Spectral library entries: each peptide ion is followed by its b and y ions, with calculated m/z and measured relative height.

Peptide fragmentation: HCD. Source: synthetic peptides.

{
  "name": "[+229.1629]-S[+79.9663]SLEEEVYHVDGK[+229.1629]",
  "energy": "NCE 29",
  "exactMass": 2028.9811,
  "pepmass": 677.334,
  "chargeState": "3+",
  "msms": [[376.276, 7, "y1"], [392.729, 58, "y5 2+"], [397.169, 7, "b1"], [433.297, 44, "y2"], [474.261, 22, "y6 2+"], [484.201, 1, "b2"], [523.795, 10, "y7 2+"], [548.324, 100, "y3"], [597.285, 6, "b3"], [647.393, 81, "y4"], [652.838, 7, "y9 2+"], [692.305, 47, "b9 2+"], [717.359, 2, "y10 2+"], [726.327, 10, "b4"], [741.839, 17, "b10 2+"], [773.901, 2, "y11 2+"], [784.451, 25, "y5"], [799.353, 8, "b11 2+"], [817.417, 5, "y12 2+"], [855.370, 9, "b5"], [947.515, 7, "y6"], [984.412, 19, "b6"], [1083.481, 19, "b7"], [1246.544, 18, "b8"]]
}

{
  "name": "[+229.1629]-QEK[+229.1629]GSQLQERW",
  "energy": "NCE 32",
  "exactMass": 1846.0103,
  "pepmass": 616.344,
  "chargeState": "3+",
  "msms": [[205.097, 11, "y1"], [358.229, 14, "b1"], [361.198, 33, "y2"], [422.768, 16, "b3 2+"], [451.279, 8, "b4 2+"], [487.271, 20, "b2"], [494.795, 12, "b5 2+"], [558.824, 62, "b6 2+"], [615.366, 60, "b7 2+"], [618.299, 7, "y4"], [679.396, 64, "b8 2+"], [680.880, 32, "y9 2+"], [731.383, 12, "y5"], [743.917, 100, "b9 2+"], [745.402, 42, "y10 2+"], [859.442, 10, "y6"], [1003.496, 16, "y8"]]
}

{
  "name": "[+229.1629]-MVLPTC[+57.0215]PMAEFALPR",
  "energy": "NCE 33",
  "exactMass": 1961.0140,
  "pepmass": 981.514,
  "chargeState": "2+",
  "msms": [[175.119, 4, "y1"], [272.172, 13, "y2"], [361.211, 58, "b1"], [385.256, 4, "y3"], [456.293, 3, "y4"], [460.279, 100, "b2"], [573.363, 87, "b3"], [603.361, 14, "y5"], [732.404, 2, "y6"], [751.878, 2, "y13 2+"], [771.464, 5, "b5"], [803.441, 2, "y7"], [931.494, 14, "b6"], [1031.534, 13, "y9"], [1159.588, 2, "b8"], [1191.565, 7, "y10"], [1292.613, 5, "y11"], [1359.667, 3, "b10"], [1389.665, 72, "y12"], [1502.749, 16, "y13"], [1601.818, 8, "y14"]]
}